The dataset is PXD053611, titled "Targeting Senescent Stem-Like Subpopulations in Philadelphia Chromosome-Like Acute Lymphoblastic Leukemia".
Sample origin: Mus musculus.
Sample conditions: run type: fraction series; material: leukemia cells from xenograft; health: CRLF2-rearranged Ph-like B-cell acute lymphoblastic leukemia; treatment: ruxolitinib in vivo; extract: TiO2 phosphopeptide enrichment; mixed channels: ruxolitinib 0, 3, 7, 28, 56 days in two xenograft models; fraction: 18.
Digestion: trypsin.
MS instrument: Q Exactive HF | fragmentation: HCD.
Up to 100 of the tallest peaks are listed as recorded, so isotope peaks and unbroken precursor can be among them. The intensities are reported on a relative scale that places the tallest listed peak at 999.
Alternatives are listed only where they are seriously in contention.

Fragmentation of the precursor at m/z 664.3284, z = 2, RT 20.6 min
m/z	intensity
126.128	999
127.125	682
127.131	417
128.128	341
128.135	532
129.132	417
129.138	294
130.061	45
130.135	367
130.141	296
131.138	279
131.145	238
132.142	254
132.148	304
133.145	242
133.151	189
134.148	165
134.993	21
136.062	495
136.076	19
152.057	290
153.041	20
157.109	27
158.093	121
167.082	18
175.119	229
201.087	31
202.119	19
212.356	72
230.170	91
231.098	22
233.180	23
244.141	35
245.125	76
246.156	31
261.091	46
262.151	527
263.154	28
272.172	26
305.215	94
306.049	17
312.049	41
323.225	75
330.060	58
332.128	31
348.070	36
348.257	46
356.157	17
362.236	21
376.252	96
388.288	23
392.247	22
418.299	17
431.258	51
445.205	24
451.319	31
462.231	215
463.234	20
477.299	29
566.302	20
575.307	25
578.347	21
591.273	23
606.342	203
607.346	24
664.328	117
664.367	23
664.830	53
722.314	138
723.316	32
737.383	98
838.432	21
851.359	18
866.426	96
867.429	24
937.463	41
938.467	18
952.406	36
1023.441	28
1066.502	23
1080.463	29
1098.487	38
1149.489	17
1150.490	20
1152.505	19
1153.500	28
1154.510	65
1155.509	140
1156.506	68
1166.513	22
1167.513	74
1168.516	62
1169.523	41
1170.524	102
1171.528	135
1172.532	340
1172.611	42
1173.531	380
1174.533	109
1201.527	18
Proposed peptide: [+304.2071]-ATEMEAESR (confidence 0.99)
Modifications: a TMTpro tag on the N-terminus
Precursor mass error: +0.9 ppm
Backbone bonds with an ion: 8 of 8
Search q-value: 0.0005
Source protein: Nuclear mitotic apparatus protein 1 (Numa1, E9Q7G0)
Species: Mus musculus
Neutral mass: 1326.642 Da
Stretches of unproven order: none
Assignments: 126.128 [reporter ion]; 127.125 [reporter ion]; 128.135 [reporter ion]; 262.151 [y2]; 127.131 [reporter ion]; 129.132 [reporter ion]; 130.135 [reporter ion]; 128.128 [reporter ion]; 132.148 [reporter ion]; 130.141 [reporter ion]; 129.138 [reporter ion]; 131.138 [reporter ion]; 132.142 [reporter ion]; 133.145 [reporter ion]; 131.145 [reporter ion]; 175.119 [y1]; 462.231 [y4]; 606.342 [b3]; 133.151 [reporter ion]; 134.148 [reporter ion]; 722.314 [y6]; 158.093 [y1-NH3]; 664.328 [p^2]; 737.383 [b4]; 866.426 [b5]; 376.252 [b1]; 305.215 [whole tag]; 245.125 [y2-NH3]; 664.830 [p^2 13C]; 348.257 [a1]; 937.463 [b6]; 952.406 [y8]; 244.141 [y2-H2O]; 723.316 [y6 13C]; 332.128 [int(MEA)]; 477.299 [b2]; 263.154 [y2 13C]; 157.109 [y1-H2O]; 445.205 [y4-NH3]; 607.346 [b3 13C]; 867.429 [b5 13C]; 1066.502 [b7]; 591.273 [y5]; 838.432 [a5]; 578.347 [a3]; 463.234 [y4 13C]; 938.467 [b6 13C]; 851.359 [y7]